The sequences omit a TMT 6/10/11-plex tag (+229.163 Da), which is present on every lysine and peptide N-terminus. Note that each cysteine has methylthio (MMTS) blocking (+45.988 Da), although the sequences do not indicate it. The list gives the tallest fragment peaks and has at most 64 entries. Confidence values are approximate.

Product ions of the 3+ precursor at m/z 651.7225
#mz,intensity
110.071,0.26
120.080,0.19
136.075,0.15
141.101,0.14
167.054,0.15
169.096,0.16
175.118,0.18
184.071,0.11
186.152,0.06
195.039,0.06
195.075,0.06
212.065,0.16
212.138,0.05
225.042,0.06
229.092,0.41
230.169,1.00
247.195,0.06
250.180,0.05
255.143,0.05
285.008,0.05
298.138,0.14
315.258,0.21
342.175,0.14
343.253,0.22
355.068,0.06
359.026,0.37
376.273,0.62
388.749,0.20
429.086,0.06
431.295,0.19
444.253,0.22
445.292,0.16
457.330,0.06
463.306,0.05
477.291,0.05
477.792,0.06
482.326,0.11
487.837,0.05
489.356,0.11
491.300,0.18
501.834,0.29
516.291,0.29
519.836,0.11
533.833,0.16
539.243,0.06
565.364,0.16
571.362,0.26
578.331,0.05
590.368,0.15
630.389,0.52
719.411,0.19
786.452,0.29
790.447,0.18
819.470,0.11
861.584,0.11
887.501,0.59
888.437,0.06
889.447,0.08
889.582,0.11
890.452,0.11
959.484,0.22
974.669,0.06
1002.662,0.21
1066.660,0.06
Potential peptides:
1. LRM(+15.99)PPLIPAEVDK	very high
Formula: C83[13C]8H155N19[15N]2O23S; Calculated monoisotopic mass: 1952.1534 Da; Precursor error: -4.0 ppm; Explained intensity: 45%; Bond coverage: 9 of 12; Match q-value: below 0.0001; Neutral mass: 1952.146 Da; Stretches of unproven order: M3-L6
Peak labels:
376.273,y(1)
491.300,y(2)
590.368,y(3)
719.411,y(4)
790.447,y(5)
887.501,y(6)
444.253,y(6)^2
343.253,b(1)
250.180,b(2)^2
477.291,b(6)^2
1066.660,b(7)
533.833,b(7)^2
482.326,b(2)-17
889.582,b(6)-64
1002.662,b(7)-64
315.258,a(1)
630.389,prec-64^3
298.138,internal PAE
230.169,intact tag
477.792,b(6)^2 13C

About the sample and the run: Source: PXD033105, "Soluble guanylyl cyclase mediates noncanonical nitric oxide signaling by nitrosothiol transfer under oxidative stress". Species in the dataset: Mus musculus and Rattus norvegicus. The sample was digested using trypsin. Mass spectrometer: Q Exactive HF.